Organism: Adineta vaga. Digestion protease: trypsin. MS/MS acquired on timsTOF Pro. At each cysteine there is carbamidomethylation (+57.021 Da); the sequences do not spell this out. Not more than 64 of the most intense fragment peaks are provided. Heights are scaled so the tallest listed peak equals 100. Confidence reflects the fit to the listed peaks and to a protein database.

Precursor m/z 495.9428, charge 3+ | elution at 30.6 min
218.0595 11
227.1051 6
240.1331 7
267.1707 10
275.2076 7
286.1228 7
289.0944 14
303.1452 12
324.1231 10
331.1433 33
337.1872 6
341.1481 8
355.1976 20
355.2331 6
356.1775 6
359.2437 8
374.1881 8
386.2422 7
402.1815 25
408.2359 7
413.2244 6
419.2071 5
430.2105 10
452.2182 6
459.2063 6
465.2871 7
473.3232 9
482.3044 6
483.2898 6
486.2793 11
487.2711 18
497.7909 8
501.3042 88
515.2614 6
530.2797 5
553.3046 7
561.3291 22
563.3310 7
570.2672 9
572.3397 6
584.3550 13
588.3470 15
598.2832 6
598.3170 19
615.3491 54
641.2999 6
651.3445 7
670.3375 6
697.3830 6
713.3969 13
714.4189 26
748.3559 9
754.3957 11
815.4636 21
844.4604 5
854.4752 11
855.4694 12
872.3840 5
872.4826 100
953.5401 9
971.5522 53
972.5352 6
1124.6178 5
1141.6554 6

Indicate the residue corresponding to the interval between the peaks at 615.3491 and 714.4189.
The spacing comes out at 99.0698. That corresponds to valine (V), residue mass 99.0684.

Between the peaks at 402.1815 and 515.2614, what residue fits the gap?
They sit 113.0799 apart, and that matches leucine or isoleucine (L/I) (residue mass 113.0841).

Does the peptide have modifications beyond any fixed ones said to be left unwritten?
No modification to report.

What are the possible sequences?
LACGIVGTVNPEKK, very high, 99%

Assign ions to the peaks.
275.21 -> y2+, 501.30 -> y4+, 615.35 -> y5+, 714.42 -> y6+, 815.46 -> y7+, 408.24 -> y7++, 872.48 -> y8+, 971.55 -> y9+, 486.28 -> y9++, 1141.66 -> y11+, 651.34 -> y12++, 402.18 -> b4+, 515.26 -> b5+, 386.24 -> y3-H2O+, 483.29 -> y4-H2O+, 598.32 -> y5-NH3+, 697.38 -> y6-NH3+, 854.48 -> y8-H2O+, 953.54 -> y9-H2O+, 1124.62 -> y11-NH3+, 754.40 -> b8-H2O+, 374.19 -> a4+, 487.27 -> a5+, 218.06 -> internal CG, 289.09 -> internal ACG, 331.14 -> internal CGI, 337.19 -> internal PEK-H2O, 341.15 -> internal NPE, 355.20 -> internal PEK, 430.21 -> internal CGIV

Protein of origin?
Superoxide dismutase [Cu-Zn] (OXD698_LOCUS3272, A0A818JKV8, Adineta steineri), residues 176 to 189; it is shared, with other genes numbering 4.